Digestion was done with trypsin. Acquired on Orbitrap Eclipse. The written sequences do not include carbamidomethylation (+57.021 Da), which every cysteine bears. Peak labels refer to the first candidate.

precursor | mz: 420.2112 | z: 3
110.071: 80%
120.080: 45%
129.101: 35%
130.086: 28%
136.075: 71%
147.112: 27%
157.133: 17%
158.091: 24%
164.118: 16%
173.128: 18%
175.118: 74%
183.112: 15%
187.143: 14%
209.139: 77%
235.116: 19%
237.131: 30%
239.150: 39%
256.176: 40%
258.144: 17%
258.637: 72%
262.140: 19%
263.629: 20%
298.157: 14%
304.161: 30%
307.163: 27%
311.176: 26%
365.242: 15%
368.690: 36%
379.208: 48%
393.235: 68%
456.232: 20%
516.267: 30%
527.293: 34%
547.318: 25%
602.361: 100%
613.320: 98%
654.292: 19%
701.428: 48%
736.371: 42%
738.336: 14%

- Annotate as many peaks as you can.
  imm(H) = 110.07 | b2-NH3++ = 120.08 | y1-H2O = 129.10 | y1-NH3 = 130.09 | y1 = 147.11 | b2-NH3 = 239.15 | b2 = 256.18 | y2 = 262.14 | b5++ = 311.18 | a3 = 365.24 | b6++ = 368.69 | b3 = 393.24 | b6 = 736.37

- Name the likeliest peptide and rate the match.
  VRHIDDFNDK
Est. probability: 99%

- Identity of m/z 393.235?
  The peak at m/z 393.235 is b3: the first 3 residues (VRH), charge 1+.